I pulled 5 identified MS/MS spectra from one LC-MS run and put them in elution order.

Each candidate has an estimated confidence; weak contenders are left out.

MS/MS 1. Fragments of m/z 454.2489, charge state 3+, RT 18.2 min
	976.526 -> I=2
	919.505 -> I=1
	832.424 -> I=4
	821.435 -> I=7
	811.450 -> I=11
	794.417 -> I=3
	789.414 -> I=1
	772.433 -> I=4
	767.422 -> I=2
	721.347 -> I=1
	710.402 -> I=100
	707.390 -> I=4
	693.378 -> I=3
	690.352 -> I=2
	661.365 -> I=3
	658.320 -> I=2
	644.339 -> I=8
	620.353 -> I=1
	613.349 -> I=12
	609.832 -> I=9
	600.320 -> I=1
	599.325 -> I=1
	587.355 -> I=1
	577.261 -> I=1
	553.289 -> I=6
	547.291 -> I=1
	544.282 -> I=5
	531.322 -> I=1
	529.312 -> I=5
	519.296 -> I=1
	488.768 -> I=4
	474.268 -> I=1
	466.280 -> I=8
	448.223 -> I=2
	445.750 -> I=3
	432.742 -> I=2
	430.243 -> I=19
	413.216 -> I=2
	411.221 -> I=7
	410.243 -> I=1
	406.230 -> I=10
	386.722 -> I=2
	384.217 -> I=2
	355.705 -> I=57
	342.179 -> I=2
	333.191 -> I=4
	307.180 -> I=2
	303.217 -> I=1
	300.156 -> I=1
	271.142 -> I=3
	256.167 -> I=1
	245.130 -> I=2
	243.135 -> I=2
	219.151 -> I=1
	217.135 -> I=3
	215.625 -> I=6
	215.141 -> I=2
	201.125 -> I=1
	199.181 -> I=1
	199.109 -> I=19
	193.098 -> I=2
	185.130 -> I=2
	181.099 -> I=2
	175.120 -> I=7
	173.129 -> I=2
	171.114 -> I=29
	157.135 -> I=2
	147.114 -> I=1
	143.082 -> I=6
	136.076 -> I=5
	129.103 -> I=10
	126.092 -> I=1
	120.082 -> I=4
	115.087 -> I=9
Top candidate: AALEGFKDVPGTR
Probability correct: 0.99
Peaks accounted for: 115.087 [a2], 120.082 [Imm-F], 143.082 [b2], 175.120 [y1], 215.625 [y4(2+)], 256.167 [b3], 300.156 [int LEG], 333.191 [y3], 386.722 [y7(2+)], 413.216 [y4-NH3], 430.243 [y4], 448.223 [int GFKD], 488.768 [y9(2+)], 529.312 [y5], 544.282 [y10-H2O(2+)], 553.289 [y10(2+)], 609.832 [y11(2+)], 644.339 [y6], 772.433 [y7], 832.424 [b8], 919.505 [y8], 976.526 [y9]

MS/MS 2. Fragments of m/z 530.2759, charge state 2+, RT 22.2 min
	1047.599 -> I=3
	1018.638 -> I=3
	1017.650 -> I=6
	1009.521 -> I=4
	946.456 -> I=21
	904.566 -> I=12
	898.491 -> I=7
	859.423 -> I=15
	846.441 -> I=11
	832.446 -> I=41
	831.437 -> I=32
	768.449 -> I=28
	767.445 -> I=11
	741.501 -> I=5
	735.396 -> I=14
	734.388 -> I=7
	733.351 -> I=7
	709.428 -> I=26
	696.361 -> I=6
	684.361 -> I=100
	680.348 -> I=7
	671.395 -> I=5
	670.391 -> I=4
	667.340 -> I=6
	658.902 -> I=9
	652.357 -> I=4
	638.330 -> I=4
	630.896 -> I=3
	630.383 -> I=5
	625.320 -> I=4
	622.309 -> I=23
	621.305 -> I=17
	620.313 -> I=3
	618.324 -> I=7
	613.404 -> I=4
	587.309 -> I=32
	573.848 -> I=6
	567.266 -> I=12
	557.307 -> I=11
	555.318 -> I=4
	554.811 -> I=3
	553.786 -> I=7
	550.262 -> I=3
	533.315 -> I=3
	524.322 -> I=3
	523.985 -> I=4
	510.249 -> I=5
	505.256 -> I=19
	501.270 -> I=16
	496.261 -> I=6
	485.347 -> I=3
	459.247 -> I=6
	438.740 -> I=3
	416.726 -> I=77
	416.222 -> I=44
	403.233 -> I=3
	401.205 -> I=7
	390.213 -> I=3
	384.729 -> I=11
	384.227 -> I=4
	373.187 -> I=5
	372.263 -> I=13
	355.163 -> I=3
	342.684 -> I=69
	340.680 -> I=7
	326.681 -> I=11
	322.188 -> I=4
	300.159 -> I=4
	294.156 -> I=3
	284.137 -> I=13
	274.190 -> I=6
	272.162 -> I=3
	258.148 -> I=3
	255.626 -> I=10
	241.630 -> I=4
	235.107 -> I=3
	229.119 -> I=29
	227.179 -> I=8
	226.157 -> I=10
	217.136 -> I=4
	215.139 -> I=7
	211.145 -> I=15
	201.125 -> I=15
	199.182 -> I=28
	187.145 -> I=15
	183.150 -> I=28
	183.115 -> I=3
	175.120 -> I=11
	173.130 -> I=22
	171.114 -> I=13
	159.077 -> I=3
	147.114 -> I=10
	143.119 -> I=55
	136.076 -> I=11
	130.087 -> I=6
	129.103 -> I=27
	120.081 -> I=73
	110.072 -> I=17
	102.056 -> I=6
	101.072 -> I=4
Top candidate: IDFPGAHFR
Probability correct: 0.99
Peaks accounted for: 110.072 [Imm-H], 120.081 [Imm-F], 175.120 [y1], 201.125 [a2], 229.119 [b2], 294.156 [y5(2+)], 322.188 [y2], 342.684 [y6(2+)], 373.187 [int FPGA], 416.222 [y7(2+)], 459.247 [y3], 510.249 [int PGAHF], 587.309 [y5], 667.340 [y6-NH3], 684.361 [y6], 831.437 [y7], 946.456 [y8]
Probable second peptide in the scan: GLTGLEIYKQLPKK, 3+, precursor 529.99. Ions: 147.114 [y1], 171.114 [b2], 272.162 [b3], 372.263 [y3], 485.347 [y4], 613.404 [y5], 741.501 [y6], 904.566 [y7], 1017.650 [y8]

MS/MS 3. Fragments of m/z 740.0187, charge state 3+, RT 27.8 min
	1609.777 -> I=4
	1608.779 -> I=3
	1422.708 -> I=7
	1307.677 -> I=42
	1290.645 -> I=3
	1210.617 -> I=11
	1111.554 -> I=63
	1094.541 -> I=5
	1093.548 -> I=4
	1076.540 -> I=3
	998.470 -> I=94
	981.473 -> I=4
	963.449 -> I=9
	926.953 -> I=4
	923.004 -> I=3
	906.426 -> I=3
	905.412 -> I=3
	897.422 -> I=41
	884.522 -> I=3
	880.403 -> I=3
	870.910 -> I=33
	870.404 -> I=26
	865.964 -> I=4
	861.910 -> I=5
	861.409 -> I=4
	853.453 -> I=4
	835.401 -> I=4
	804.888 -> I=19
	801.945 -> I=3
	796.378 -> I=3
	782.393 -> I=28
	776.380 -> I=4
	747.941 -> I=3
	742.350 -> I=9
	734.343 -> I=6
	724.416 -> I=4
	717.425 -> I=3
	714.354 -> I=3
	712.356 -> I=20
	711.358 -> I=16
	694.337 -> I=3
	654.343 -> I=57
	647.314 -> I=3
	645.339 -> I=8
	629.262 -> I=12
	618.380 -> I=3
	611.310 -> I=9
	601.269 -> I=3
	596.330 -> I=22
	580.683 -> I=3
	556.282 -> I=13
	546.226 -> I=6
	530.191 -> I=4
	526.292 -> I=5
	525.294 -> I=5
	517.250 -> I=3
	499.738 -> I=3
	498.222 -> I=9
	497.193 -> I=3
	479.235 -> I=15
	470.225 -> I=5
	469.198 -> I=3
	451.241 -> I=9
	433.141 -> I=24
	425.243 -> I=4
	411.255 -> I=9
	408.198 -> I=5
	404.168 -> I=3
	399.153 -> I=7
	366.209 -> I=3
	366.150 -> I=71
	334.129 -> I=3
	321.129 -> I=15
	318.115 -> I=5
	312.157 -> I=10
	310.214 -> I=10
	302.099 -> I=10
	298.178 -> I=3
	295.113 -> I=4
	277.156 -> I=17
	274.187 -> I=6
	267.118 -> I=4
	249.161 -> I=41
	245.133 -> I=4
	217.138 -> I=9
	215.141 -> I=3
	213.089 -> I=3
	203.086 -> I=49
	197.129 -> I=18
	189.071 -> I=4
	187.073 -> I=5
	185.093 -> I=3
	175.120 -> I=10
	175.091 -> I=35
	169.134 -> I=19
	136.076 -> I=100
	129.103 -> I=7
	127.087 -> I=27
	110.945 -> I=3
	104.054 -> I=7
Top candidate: AMYIMGEDPVLTDADANHVR
Probability correct: 0.99
Peaks accounted for: 104.054 [Imm-M], 136.076 [Imm-Y], 175.091 [a2], 175.120 [y1], 185.093 [int DP-CO], 187.073 [int GE], 189.071 [int MG], 203.086 [b2], 213.089 [int DP], 215.141 [int LT], 217.138 [int IM-CO], 245.133 [int IM], 249.161 [int YI-CO], 267.118 [int MY-CO], 274.187 [y2], 277.156 [int YI], 295.113 [int MY], 302.099 [int GED], 310.214 [int PVL], 312.157 [int DPV], 318.115 [int MGE], 366.150 [b3], 399.153 [int GEDP], 408.198 [int MYI], 425.243 [int DPVL], 433.141 [int MGED], 451.241 [a4], 479.235 [b4], 499.738 [y9(2+)], 525.294 [y4], 526.292 [int PVLTD], 556.282 [y10(2+)], 596.330 [y5], 645.339 [y12-H2O(2+)], 654.343 [y12(2+)], 694.337 [y6-NH3], 711.358 [y6], 734.343 [precursor-NH3(3+)], 776.380 [y14(2+)], 782.393 [y7], 796.378 [y15-NH3(2+)], 804.888 [y15(2+)], 861.409 [y16-H2O(2+)], 861.910 [y16-H2O(2+) isotope], 870.404 [y16(2+)], 870.910 [y16(2+) isotope], 880.403 [y8-NH3], 897.422 [y8], 926.953 [y17(2+)], 998.470 [y9], 1093.548 [y10-H2O], 1111.554 [y10], 1210.617 [y11], 1290.645 [y12-NH3], 1307.677 [y12], 1422.708 [y13], 1608.779 [y15], 1609.777 [y15 isotope]
Probable second peptide in the scan: PVTLVKERFPSKVGEVILGATSEQGGTR, 4+, precursor 739.67. Ions: 197.129 [b2], 298.178 [b3], 647.314 [y6], 906.426 [y9], 963.449 [y10], 1076.540 [y11]

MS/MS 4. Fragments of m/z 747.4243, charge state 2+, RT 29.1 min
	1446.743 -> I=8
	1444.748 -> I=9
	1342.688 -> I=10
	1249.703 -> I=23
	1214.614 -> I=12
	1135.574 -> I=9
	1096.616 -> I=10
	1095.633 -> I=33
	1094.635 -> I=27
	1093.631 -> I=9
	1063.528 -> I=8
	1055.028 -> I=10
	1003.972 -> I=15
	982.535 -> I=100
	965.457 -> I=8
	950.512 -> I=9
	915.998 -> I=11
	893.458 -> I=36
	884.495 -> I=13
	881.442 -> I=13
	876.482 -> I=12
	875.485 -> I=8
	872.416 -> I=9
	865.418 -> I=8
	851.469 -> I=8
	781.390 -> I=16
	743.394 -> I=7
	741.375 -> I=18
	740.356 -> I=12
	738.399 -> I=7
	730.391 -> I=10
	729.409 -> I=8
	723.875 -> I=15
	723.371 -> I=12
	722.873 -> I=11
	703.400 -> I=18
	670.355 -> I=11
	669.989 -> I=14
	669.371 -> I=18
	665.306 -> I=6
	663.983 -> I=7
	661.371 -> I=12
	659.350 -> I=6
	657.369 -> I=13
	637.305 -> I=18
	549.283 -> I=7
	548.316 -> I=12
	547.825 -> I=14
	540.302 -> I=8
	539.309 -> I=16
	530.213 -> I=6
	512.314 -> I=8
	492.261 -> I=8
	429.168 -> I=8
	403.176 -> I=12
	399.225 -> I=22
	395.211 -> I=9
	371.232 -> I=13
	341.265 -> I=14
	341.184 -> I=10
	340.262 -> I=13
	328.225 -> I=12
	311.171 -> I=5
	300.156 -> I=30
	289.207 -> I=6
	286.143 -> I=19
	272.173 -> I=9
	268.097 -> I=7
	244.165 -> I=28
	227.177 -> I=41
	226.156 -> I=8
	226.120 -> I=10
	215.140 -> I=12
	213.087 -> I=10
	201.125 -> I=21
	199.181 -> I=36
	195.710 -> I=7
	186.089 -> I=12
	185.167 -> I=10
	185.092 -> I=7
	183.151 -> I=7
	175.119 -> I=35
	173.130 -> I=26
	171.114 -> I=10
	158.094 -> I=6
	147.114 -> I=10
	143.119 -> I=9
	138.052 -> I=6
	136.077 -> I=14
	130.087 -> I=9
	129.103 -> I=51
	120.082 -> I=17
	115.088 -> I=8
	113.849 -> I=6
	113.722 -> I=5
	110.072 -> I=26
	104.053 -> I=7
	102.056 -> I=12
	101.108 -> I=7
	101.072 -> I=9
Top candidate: GEIVLPEVGINPTR
Probability correct: 0.90
Peaks accounted for: 102.056 [Imm-E], 158.094 [y1-NH3], 175.119 [y1], 286.143 [int EVG], 300.156 [b3], 371.232 [a4], 399.225 [b4], 512.314 [b5], 539.309 [y10-H2O(2+)], 548.316 [y10(2+)], 657.369 [y6], 738.399 [b7], 876.482 [b9-H2O], 982.535 [y9]

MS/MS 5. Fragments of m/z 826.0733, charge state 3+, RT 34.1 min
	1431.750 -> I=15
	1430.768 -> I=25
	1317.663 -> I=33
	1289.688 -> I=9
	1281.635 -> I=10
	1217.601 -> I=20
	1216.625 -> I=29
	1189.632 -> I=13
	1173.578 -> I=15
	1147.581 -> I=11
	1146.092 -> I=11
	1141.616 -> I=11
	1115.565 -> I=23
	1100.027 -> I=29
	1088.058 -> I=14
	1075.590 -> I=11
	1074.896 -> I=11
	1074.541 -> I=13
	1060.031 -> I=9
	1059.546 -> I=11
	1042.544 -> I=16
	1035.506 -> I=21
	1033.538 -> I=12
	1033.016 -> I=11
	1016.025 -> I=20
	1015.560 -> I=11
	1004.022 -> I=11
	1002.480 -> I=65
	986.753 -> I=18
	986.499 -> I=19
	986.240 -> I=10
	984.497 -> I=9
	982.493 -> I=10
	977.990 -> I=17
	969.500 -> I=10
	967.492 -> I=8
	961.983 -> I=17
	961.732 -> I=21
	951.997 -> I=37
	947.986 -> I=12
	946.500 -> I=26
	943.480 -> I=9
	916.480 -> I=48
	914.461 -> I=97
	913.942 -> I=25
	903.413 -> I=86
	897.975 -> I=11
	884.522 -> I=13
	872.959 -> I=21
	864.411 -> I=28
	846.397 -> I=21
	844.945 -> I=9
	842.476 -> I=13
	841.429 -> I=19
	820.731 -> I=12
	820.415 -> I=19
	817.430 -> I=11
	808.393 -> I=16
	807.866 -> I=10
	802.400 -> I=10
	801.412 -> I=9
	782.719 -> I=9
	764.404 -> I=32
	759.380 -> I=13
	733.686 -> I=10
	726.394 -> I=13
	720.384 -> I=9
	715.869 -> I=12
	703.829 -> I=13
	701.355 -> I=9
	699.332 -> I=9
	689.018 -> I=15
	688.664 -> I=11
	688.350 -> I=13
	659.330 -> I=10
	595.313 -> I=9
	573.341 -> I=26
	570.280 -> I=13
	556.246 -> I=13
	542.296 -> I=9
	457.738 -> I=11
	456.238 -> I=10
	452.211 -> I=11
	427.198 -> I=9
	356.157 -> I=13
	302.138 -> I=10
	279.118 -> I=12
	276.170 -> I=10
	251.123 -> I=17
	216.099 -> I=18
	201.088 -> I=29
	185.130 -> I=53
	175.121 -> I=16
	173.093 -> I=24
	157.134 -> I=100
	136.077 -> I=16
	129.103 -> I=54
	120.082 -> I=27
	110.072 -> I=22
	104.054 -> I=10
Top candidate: AETGSGAASGSGILTTLVGFENHSGR
Probability correct: 0.90
Peaks accounted for: 110.072 [Imm-H], 120.082 [Imm-F], 173.093 [a2], 175.121 [y1], 201.088 [b2], 216.099 [int SGA], 302.138 [b3], 452.211 [y8(2+)], 456.238 [y4], 556.246 [b7-H2O], 570.280 [y5], 659.330 [y12(2+)], 699.332 [y6], 715.869 [y13(2+)], 802.400 [y25(3+)], 820.415 [precursor-NH3(3+)], 846.397 [y7], 872.959 [y17(2+)], 903.413 [y8], 916.480 [y18(2+)], 943.480 [y19-NH3(2+)], 951.997 [y19(2+)], 1002.480 [y9], 1016.025 [y21(2+)], 1059.546 [y22(2+)], 1088.058 [y23(2+)], 1115.565 [y10], 1216.625 [y11], 1317.663 [y12], 1430.768 [y13]

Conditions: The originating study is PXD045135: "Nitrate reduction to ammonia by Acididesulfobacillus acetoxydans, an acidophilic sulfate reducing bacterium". The sample comes from Acididesulfobacillus acetoxydans. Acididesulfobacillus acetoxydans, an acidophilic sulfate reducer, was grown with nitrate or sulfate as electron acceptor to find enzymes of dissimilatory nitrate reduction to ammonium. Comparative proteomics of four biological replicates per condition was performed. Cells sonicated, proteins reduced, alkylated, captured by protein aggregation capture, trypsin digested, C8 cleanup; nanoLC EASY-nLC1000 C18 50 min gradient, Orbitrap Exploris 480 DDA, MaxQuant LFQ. Recorded for this sample: strain: DSM 29876; material: cells; medium: anoxic basal medium with glycerol and yeast extract; time: mid-exponential phase; treatment: nitrate as electron acceptor (20 mM nitrate). Proteins were digested with trypsin. Instrument and fragmentation method: Orbitrap Exploris 480, HCD.